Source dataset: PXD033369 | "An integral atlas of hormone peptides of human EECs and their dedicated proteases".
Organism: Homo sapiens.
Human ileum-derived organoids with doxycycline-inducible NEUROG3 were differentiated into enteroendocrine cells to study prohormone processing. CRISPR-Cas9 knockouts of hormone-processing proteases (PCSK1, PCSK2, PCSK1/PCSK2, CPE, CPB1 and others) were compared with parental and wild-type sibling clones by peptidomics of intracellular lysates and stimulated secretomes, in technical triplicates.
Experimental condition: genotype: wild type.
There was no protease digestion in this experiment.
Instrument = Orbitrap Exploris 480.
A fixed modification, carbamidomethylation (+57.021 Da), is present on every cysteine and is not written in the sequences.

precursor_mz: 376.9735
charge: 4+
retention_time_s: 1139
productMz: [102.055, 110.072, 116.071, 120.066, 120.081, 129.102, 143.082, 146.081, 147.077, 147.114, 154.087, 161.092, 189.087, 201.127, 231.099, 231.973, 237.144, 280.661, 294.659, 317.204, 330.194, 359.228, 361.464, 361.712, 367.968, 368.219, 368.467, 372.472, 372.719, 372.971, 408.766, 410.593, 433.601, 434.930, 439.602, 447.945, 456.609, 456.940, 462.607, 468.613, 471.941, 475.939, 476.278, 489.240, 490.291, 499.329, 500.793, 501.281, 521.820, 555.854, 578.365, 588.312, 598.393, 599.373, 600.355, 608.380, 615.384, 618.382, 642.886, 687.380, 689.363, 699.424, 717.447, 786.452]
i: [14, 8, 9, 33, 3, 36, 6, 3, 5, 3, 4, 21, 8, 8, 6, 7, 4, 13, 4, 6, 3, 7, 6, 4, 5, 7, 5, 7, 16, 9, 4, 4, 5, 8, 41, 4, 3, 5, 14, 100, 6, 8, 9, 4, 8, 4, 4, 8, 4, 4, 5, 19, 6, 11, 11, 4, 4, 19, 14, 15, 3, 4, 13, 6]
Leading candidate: TSSSRAVVVKKIET
Chance of being right: 0.99
Other possibilities: n/a
PTMs: none
Elemental formula: C64H117N19O22
Error: +1.9 ppm
Matched intensity: 51%
Bonds covered: 8 of 13
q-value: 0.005
Taxon: Homo sapiens
Peak assignments: 120.066 -> y1 +T | 490.291 -> y4 +KIE | 618.382 -> y5 +K | 717.447 -> y6 +V | 359.228 -> y6^2 | 408.766 -> y7^2 +V | 615.384 -> y11^2 | 410.593 -> y11^3 | 439.602 -> y12^3 +S | 468.613 -> y13^3 +S | 189.087 -> b2 +TS | 689.363 -> b7 | 462.607 -> b13^3 | 102.055 -> y1-H2O | 231.099 -> y2-H2O | 161.092 -> a2 | 372.472 -> p-H2O^4 | 372.719 -> p-NH3^4 | 372.971 -> p-NH3^4 iso1